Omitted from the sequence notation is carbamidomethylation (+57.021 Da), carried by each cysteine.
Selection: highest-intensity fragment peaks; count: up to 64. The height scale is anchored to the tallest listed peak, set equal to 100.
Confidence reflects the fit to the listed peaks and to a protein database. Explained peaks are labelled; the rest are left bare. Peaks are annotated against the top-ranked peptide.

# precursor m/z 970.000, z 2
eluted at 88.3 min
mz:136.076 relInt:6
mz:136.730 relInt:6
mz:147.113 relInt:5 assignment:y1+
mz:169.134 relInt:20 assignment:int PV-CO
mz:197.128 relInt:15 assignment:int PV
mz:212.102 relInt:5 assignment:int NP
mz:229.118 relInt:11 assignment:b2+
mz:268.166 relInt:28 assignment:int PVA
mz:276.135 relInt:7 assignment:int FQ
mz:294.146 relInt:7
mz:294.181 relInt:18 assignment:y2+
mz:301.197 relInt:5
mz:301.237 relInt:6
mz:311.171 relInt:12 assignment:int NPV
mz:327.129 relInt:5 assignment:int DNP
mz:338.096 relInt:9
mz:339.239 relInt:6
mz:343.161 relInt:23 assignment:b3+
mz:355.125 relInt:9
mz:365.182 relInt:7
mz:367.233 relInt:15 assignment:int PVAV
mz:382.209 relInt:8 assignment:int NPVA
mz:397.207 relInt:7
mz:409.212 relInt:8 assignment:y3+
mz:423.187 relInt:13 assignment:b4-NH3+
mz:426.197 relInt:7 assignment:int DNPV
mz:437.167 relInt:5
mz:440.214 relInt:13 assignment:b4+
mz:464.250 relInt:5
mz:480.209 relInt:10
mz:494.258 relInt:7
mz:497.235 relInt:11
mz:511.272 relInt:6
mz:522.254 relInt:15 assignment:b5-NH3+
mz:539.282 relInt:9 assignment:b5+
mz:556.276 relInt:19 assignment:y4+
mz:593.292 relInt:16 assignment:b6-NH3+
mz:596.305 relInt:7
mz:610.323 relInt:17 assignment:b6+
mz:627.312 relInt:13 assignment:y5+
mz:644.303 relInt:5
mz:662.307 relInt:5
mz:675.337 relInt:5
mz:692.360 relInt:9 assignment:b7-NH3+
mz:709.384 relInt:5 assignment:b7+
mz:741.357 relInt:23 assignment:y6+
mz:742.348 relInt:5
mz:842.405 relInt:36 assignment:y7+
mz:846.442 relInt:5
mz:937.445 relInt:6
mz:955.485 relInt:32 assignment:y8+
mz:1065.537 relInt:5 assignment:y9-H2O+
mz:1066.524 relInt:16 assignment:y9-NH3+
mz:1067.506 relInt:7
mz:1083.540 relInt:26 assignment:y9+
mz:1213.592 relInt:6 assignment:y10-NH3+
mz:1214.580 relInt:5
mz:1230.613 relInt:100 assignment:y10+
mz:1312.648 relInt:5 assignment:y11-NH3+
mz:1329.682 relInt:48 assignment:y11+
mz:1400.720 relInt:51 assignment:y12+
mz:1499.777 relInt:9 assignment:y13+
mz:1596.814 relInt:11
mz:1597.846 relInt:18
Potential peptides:
#1 LDNPVAVFQLTNAFDFK - 99%
Elemental formula: C91H135N21O26 | Cleavages seen: 15 of 16 | Protein match: TonB-dependent receptor domain protein (PBR_2767, D8DZ54) | Species: Segatella baroniae | Precursor neutral mass: 1937.985 Da

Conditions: Source organism: Segatella baroniae B14. Recorded for this sample: strain: B14; material: cells; medium: M2-B. The enzyme used for digestion was trypsin. The spectra come from Q Exactive HF, and fragmentation was by HCD.